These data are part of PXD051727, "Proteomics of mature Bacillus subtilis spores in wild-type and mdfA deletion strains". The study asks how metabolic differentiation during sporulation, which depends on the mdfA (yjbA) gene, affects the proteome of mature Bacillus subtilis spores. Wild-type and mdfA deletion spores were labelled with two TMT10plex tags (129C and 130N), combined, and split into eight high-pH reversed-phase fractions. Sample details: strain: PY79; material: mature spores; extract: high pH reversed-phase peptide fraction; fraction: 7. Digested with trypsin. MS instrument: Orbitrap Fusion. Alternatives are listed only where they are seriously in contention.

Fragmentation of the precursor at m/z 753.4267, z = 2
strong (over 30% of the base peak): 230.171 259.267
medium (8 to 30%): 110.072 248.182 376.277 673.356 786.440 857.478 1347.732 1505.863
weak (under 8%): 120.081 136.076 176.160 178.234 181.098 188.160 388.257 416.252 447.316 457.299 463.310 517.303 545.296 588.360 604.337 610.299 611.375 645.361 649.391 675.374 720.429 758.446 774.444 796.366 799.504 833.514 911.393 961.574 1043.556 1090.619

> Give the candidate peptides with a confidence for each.
[+229.1629]-WEQLAWSK[+229.1629] (near certain)

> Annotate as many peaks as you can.
230.171 [tag ion] | 376.277 [y_1] | 388.257 [a_1] | 416.252 [b_1] | 463.310 [y_2] | 517.303 [a_2] | 545.296 [b_2] | 645.361 [a_3] | 649.391 [y_3] | 673.356 [b_3] | 720.429 [y_4] | 758.446 [a_4] | 786.440 [b_4] | 833.514 [y_5] | 857.478 [b_5] | 961.574 [y_6] | 1043.556 [b_6] | 1090.619 [y_7] | 1505.863 [p]

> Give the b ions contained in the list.
b1, b2, b3, b4, b5 and b6.

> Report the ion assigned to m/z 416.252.
The annotation at m/z 416.252 is b_1, which stands for the first residue (W), charge 1+.

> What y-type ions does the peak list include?
y1, y2, y3, y4, y5, y6 and y7.